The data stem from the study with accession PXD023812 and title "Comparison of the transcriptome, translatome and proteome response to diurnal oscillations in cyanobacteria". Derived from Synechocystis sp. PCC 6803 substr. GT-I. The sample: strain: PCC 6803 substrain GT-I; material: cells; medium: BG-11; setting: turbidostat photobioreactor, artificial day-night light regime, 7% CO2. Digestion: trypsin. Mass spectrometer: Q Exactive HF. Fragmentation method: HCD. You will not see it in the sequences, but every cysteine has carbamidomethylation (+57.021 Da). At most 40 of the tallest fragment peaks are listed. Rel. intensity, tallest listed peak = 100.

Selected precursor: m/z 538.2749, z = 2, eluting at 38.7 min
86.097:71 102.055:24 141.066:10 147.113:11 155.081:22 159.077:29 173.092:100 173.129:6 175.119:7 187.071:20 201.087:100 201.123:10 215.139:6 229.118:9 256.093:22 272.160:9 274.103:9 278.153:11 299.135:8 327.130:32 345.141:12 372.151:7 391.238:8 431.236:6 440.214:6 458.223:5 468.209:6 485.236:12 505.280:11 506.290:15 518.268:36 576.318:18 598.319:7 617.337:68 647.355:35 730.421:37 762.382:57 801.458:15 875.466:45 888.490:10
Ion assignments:
147.113  y1 +K
278.153  y2 +M
391.238  y3 +L
505.280  y4 +N
576.318  y5 +A
647.355  y6 +A
762.382  y7 +D
875.466  y8 +L
201.087  b2 +AE
173.092  a2
159.077  int(DA-CO)
187.071  int(DA)
201.123  int(LD-CO)
229.118  int(LD)
372.151  int(DAAN)
86.097  immonium L/I
102.055  immonium E
Proposed sequence: AELDAANLMK, secure
Elemental formula: C45H78N12O16S | Precursor error: -2.5 ppm | Bonds covered: 8 of 9 | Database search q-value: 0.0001 | Protein match: Ribose-5-phosphate isomerase A (rpiA, Q55766) | Protein positions: 2-11 | Precursor neutral mass: 1074.535 Da | Stretches of unproven order: A1-E2